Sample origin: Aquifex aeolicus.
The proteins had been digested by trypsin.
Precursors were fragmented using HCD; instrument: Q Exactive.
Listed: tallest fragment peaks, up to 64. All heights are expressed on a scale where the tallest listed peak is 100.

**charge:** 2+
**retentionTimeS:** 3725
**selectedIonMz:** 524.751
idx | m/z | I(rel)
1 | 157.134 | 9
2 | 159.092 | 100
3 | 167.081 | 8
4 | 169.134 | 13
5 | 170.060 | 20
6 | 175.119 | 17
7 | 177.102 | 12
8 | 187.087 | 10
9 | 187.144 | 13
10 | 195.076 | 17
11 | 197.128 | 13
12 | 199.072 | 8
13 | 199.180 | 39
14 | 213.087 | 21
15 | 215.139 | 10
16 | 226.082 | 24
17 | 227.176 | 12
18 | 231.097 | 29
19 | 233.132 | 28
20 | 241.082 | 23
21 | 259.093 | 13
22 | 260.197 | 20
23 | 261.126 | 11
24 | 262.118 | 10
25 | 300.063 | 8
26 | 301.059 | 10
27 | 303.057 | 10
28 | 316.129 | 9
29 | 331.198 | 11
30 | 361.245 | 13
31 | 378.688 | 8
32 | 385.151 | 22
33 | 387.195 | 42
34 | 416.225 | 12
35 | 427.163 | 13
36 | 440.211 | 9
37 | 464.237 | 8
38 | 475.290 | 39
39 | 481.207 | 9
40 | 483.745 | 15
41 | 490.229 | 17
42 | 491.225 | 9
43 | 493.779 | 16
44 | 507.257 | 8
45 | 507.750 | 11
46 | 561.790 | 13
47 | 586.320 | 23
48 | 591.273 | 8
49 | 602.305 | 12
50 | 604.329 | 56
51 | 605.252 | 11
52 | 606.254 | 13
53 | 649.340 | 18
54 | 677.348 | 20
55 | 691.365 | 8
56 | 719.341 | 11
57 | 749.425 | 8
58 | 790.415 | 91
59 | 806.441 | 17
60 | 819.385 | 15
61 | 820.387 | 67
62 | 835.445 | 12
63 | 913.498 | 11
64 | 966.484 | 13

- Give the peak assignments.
  260.197 is y2, 361.245 is y3, 475.290 is y4, 604.329 is y5, 790.415 is y6, 259.093 is b2, 586.320 is y5-H2O, 387.195 is y6-NH3²⁺, 241.082 is b2-H2O, 427.163 is b3-H2O, 231.097 is a2, 159.092 is W immonium

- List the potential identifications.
  EEWENTLK (firm)